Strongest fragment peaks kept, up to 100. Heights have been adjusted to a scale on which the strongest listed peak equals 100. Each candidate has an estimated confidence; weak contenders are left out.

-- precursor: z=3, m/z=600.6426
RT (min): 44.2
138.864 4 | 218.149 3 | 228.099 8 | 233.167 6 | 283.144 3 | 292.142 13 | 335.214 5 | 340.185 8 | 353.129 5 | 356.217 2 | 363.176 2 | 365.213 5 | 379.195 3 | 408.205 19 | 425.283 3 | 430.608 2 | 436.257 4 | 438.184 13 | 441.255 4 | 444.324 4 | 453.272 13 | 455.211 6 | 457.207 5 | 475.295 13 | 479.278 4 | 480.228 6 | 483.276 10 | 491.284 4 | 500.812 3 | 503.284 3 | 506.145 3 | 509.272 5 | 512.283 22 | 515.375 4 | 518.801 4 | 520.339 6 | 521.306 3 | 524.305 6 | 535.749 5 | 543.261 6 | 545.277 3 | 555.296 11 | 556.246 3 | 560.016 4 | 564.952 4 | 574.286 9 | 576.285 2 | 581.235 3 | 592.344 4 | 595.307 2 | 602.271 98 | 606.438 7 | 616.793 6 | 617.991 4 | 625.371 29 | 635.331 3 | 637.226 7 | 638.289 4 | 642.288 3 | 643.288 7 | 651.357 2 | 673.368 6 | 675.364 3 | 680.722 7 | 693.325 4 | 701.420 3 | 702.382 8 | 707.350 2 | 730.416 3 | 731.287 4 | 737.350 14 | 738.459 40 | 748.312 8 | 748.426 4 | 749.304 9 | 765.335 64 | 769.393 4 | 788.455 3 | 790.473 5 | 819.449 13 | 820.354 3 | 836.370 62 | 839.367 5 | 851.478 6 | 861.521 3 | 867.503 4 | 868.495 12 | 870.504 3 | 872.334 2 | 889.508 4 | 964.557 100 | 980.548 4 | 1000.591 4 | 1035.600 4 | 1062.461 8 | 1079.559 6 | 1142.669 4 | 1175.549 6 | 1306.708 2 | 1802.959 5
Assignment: [Carbamidomethyl]-HPYFYAPELLFFAK - toss-up, 45%; H[Carbamidomethyl]PYFYAPELLFFAK - long shot, 30%
The site of the modification is ambiguous.
Measured neutral mass: 1798.906 Da
Peak assignments (top candidate): 218.149: y2, 292.142: b2, 340.185: internal PEL, 356.217: internal ELL, 365.213: y3, 453.272: internal PELL, 455.211: b3, 503.284: internal ELLF, 512.283: y4, 602.271: b4, 625.371: y5, 642.288: internal PYFYA, 673.368: y11++, 738.459: y6, 765.335: b5, 836.370: b6, 867.503: y7, 964.557: y8, 1035.600: y9, 1062.461: b8, 1175.549: b9

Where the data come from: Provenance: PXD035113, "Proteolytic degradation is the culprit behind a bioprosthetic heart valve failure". In terms of species, the sample is from Homo sapiens. The sample was digested using trypsin. What were the spectra measured on? maXis.